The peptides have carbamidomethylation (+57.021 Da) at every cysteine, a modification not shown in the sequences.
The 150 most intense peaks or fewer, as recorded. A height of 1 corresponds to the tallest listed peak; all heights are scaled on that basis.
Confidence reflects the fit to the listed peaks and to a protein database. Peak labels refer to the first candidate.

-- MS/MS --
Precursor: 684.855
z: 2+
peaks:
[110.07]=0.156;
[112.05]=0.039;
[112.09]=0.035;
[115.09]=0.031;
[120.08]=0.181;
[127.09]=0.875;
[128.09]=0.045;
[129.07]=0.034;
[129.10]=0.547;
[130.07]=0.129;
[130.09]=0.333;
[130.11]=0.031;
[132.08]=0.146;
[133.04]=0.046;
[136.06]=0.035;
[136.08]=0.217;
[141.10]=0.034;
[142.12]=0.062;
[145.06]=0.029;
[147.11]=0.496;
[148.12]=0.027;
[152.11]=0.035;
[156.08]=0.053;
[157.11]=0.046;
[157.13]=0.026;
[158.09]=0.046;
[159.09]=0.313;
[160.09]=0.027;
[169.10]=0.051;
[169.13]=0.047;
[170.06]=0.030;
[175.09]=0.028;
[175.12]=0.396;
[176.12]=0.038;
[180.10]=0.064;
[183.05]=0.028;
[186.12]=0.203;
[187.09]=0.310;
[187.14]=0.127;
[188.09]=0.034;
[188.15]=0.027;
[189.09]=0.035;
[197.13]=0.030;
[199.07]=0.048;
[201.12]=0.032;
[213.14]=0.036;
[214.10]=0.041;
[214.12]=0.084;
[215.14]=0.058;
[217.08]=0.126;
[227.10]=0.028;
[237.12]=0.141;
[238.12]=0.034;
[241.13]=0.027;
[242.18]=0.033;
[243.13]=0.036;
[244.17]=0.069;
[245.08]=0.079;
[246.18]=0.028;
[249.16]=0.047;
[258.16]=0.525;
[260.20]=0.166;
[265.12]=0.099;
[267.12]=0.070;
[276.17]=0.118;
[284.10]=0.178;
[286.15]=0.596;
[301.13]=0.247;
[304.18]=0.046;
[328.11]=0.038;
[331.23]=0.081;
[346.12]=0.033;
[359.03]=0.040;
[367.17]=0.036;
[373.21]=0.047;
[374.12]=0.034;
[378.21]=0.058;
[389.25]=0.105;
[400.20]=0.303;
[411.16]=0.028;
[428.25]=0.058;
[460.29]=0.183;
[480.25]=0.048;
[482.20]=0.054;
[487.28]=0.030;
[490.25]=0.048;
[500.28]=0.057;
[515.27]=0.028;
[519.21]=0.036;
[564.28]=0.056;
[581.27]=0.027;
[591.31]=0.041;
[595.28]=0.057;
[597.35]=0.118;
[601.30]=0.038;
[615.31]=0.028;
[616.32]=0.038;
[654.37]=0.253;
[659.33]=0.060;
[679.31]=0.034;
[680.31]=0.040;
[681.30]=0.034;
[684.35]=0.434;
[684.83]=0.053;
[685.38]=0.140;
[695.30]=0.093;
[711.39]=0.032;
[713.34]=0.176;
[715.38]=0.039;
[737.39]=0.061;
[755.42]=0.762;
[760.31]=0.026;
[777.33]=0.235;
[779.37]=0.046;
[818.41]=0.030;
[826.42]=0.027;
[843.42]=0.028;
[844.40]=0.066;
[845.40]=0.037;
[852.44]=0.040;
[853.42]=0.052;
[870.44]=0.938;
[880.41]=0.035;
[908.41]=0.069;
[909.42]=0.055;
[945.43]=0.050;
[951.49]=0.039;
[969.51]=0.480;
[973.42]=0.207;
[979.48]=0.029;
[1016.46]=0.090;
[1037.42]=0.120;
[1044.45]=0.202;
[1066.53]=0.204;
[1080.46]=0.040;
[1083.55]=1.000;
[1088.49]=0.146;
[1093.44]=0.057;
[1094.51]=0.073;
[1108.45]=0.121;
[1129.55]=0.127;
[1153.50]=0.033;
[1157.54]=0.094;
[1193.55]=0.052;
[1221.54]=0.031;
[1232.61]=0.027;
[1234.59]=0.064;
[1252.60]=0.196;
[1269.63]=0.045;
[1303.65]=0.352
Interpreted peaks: 175.12 y1; 276.17 y2; 389.25 y3; 460.29 y4; 597.35 y5; 654.37 y6; 755.42 y7; 378.21 y7²⁺; 870.44 y8; 969.51 y9; 1083.55 y10; 1269.63 y11; 286.15 b2; 400.20 b3; 157.11 y1-H2O; 158.09 y1-NH3; 852.44 y8-H2O; 853.42 y8-NH3; 1066.53 y10-NH3; 1252.60 y11-NH3; 258.16 a2; 186.12 internal NV-CO; 187.14 internal IT-CO; 189.09 internal DT-CO; 197.13 internal IT-H2O; 199.07 internal DT-H2O; 214.12 internal NV; 215.14 internal IT; 217.08 internal DT; 301.13 internal WN; 411.16 internal DTGH; 110.07 Imm-H; 112.09 Imm-R-NH3; 159.09 Imm-W; 160.09 Imm-W M+1; 176.12 y1 M+1; 188.15 internal IT-CO M+1
Sequences that fit:
#1 VWNVDTGHAITR	99%
Mods: none; Molecular formula: C60H93N19O18; Matched intensity: 45%; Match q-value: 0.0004; Order not fixed by the main ion series: none

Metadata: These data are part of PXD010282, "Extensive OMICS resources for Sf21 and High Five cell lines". The study covers Spodoptera frugiperda and Trichoplusia ni. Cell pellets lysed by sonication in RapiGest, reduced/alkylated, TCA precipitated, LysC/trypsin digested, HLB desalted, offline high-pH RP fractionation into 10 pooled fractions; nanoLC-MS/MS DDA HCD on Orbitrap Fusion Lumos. Experimental condition: strain: Sf21; material: cells; extract: tryptic peptides, high pH reversed-phase prefractionated; method: MaxQuant Andromeda peak list, HCD FTMS. Cleavage enzyme: trypsin. Charge deconvolution was applied to those fragments whose charge was readable.